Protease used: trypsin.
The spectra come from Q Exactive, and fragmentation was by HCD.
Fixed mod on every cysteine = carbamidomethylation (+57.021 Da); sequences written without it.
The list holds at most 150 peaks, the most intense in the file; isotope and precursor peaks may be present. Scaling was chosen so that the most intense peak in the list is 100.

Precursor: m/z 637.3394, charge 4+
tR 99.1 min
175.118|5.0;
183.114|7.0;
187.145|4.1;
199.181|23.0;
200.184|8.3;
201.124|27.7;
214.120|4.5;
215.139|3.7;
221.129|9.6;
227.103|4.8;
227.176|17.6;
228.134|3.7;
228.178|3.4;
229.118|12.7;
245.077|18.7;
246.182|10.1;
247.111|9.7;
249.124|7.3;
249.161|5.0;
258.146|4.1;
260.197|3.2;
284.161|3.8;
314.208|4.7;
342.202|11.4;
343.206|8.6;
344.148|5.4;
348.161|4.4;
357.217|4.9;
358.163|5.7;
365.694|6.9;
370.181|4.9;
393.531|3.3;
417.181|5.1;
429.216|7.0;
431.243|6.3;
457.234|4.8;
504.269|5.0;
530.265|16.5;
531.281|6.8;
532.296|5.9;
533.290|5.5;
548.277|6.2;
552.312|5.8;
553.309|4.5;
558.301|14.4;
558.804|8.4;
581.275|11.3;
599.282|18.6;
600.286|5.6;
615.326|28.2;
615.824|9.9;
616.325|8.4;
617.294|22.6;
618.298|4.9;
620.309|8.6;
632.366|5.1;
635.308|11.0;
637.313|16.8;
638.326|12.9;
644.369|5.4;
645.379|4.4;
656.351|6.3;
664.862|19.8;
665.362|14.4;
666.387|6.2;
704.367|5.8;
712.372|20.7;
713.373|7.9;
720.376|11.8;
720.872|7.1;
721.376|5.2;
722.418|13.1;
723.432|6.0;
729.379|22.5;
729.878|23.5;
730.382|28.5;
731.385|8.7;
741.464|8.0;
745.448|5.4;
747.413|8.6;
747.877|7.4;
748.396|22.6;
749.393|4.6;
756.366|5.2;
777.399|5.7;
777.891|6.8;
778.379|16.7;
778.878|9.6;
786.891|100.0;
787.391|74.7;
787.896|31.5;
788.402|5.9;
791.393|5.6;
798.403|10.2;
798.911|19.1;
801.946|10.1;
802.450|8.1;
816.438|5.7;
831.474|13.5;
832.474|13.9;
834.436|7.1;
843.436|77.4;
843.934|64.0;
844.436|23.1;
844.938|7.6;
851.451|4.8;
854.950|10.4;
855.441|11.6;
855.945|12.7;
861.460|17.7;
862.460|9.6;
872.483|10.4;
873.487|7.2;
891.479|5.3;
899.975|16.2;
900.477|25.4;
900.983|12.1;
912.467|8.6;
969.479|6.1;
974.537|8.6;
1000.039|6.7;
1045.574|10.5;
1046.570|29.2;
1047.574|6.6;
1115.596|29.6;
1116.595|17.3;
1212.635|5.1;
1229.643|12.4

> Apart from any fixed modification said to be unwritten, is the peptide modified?
Yes, the following: oxidation on M2.

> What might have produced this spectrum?
VM(ox)TSISILLDEVNPEEKKEEVK (0.99)

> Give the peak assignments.
183.11,b2-CH4SO
199.18,internal-IL-CO
200.18,internal-IL-CO isotope
201.12,internal-SI
214.12,internal-VN
227.10,internal-PE
227.18,internal-IL
228.18,internal-IL isotope
229.12,internal-LD
245.08,internal-DE
246.18,y2
247.11,b2
258.15,internal-EK
284.16,b3-CH4SO
314.21,internal-ISI
342.20,internal-LLD
344.15,internal-DEV
348.16,b3
357.22,y3-H2O
358.16,internal-LDE
417.18,b4-H2O
457.23,internal-LDEV
504.27,y4
530.27,b5-H2O
548.28,b5
558.30,y9++
558.80,y9++ isotope
615.33,y10++
615.82,y10++ isotope
616.33,y10++ 2nd isotope
617.29,b6-H2O
618.30,b6-H2O isotope
632.37,y5
635.31,b6
656.35,y11-NH3++
664.86,y11++
665.36,y11++ isotope
720.38,y12-H2O++
720.87,y12-H2O++ isotope
721.38,y12-H2O++ 2nd isotope
729.38,y12++
729.88,y12++ isotope
730.38,b7-H2O
731.39,b7-H2O isotope
748.40,b7
749.39,b7 isotope
777.89,y13-H2O++
778.38,y13-NH3++
778.88,y13-NH3++ isotope
786.89,y13++
787.39,y13++ isotope
787.90,y13++ 2nd isotope
788.40,y13++ 3rd isotope
816.44,y21+++
834.44,y14-H2O++
843.44,y14++
843.93,y14++ isotope
844.44,y14++ 2nd isotope
844.94,y14++ 3rd isotope
872.48,y7-NH3
873.49,y7-NH3 isotope
891.48,y15-NH3++
899.98,y15++
900.48,y15++ isotope
900.98,y15++ 2nd isotope
1000.04,y17++
1115.60,y9
1116.60,y9 isotope
1229.64,y10